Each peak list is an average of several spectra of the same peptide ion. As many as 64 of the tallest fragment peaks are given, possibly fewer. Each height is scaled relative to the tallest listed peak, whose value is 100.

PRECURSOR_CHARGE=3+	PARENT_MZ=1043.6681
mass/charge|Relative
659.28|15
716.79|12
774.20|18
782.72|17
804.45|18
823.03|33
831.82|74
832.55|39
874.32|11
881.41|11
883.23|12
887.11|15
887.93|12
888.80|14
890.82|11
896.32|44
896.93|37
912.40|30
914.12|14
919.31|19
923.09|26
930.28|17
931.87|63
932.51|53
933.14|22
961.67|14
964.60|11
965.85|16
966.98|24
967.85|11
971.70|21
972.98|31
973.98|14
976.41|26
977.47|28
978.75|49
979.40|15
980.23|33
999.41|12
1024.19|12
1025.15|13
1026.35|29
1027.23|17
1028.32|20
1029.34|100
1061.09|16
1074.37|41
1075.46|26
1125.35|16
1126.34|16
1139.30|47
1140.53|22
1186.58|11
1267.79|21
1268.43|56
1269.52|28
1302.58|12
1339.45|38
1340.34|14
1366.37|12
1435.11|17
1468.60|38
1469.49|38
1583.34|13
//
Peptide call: (ac)-DAPAES(ph)DAEEEAEDDDN(deam)EGDDSDNES(ph)K(me2) (0.45); (ac)-DAPAES(ph)DAEEEAEDDDN(deam)EGDDS(ph)DNESK(me2) (0.40); anything else (0.15)
Positional isomers that this scan does not fully resolve.
Species: Arabidopsis thaliana
Fragment ions for the leading candidate: y7-H3PO4+ at 804.45, y14++ at 832.55, y15++ at 896.93, y8-H3PO4+ at 919.31, y16++ at 932.51, y9-H3PO4+ at 976.41, b18-H3PO4++ at 979.40, y8-H2O+ at 999.41, b18++ at 1028.32, y9+ at 1074.37, y9+ iso1 at 1075.46, y22++ at 1302.58

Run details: Organism(s): Arabidopsis thaliana. Spectra were acquired by CID fragmentation. Fragments were measured at unit resolution, so match them within 0.5 m/z.